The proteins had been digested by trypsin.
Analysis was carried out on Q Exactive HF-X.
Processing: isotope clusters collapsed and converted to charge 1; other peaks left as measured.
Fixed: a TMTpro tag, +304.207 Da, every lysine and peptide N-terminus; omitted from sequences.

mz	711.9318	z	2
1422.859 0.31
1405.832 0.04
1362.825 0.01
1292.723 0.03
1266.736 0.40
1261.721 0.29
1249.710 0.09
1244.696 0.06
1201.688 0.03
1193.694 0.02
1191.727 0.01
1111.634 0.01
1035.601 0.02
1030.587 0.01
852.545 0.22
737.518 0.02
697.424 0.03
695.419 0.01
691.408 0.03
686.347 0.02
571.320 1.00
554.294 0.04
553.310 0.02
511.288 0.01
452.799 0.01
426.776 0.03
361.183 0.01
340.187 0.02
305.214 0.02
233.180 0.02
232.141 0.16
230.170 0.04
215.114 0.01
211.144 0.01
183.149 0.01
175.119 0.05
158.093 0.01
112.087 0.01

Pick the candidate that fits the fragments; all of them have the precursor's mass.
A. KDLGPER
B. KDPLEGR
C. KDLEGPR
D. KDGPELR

B, that is, KDPLEGR. Count the b and y ions that match: 5 for A, 8 for B, 5 for C and 5 for D.

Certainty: confident, 99%
Peaks accounted for: y5 571.320 | parent 1422.859 | b2 852.545 | y2 232.141 | y1 175.119 | y5-NH3 554.294 | b1 737.518 | int. PLE 340.187 | y5-H2O 553.310 | cleaved tag 305.214 | y6 686.347 | int. PL 211.144 | int. PL-CO 183.149 | y1-NH3 158.093 | imm(R-NH3) 112.087 | b5 1191.727 | y2-NH3 215.114 | y3 361.183